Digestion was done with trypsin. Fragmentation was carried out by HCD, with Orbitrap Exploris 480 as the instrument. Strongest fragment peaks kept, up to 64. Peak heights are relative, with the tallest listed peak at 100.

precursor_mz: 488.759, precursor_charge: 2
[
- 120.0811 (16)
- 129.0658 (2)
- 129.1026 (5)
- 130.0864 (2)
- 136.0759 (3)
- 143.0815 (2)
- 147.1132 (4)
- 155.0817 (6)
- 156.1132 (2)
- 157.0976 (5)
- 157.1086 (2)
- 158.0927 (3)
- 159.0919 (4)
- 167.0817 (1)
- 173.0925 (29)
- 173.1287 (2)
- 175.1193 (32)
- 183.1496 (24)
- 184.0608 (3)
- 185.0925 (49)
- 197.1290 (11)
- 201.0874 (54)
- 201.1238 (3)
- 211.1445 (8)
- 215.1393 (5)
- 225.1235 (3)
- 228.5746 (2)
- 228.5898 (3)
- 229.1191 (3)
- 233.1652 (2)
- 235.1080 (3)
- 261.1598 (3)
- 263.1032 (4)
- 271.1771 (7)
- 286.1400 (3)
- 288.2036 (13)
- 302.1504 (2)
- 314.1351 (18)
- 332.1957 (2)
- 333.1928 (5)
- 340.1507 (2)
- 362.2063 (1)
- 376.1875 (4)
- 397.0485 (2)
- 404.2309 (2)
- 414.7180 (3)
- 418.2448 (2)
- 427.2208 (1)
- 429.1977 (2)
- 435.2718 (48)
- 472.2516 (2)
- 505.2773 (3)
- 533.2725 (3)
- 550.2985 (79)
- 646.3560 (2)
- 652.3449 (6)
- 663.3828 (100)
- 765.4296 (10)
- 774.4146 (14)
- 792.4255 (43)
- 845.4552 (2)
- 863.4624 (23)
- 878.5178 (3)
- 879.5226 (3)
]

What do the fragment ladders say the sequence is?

Precursor m/z = 488.759, charge = 2+, neutral mass = 975.503 Da.

y ions: C-terminus first, starting mass water plus a proton (19.018):
y1 175.1193: +156.1015 = R
y2 288.2036: +113.0843 = L/I
y3 435.2718: +147.0682 = F
y4 550.2985: +115.0267 = D
y5 663.3828: +113.0843 = L/I
y6 792.4255: +129.0427 = E
y7 863.4624: +71.0369 = A
How far from the last y ion to MH+? 113.05 = A with the terminal +42.01

Starting from a proton (1.007), the b series reads from the N-terminus:
b2 185.0925: +184.0852 = perhaps P + S (order unknown)
b3 314.1351: +129.0426 = E
b4 427.2208: +113.0857 = L/I

The peptide comes out as (+42.01)-AAEIDFLR, calculated mass 975.503 Da. Note that the steps do not separate L from I.

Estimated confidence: 99%
Fragment assignments:
  663.3828 y5
  550.2985 y4
  201.0874 int(AE)
  185.0925 b2
  435.2718 y3
  792.4255 y6
  175.1193 y1
  173.0925 int(AE-CO)
  863.4624 y7
  314.1351 b3
  120.0811 immonium F
  774.4146 y6-H2O
  288.2036 y2
  271.1771 y2-NH3
  157.0976 a2
  263.1032 int(DF)
  376.1875 int(IDF)
  158.0927 y1-NH3
  229.1191 int(ID)
  533.2725 y4-NH3
  286.1400 a3
  235.1080 int(DF-CO)
  261.1598 int(FL)
  201.1238 int(ID-CO)
  646.3560 y5-NH3
  233.1652 int(FL-CO)
  418.2448 y3-NH3
  332.1957 y5²⁺
  429.1977 int(AEID)
  845.4552 y7-H2O
  157.1086 y1-H2O
  167.0817 b2-H2O
  427.2208 b4